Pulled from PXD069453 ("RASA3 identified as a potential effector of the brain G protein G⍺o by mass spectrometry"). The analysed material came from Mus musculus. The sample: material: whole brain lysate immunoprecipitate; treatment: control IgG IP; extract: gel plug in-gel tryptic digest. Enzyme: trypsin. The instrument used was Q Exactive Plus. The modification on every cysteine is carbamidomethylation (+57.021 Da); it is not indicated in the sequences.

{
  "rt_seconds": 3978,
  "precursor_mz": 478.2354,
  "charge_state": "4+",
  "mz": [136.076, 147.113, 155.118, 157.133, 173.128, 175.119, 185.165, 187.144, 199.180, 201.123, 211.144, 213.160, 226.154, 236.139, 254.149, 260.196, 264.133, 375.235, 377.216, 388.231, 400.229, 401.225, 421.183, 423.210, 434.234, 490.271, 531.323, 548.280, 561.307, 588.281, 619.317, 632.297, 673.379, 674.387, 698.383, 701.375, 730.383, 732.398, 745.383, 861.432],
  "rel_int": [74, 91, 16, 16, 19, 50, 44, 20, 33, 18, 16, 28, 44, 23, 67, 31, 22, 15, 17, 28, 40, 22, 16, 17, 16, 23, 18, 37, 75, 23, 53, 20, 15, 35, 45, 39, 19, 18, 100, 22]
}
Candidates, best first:
1. (+26)-LNFSHGTHEYHAETIK (outside chance, 35%)
Peak assignments: y1 147.113, y2 260.196, y6 698.383, b2 254.149, b2-H2O 236.139, a2 226.154, imm Y 136.076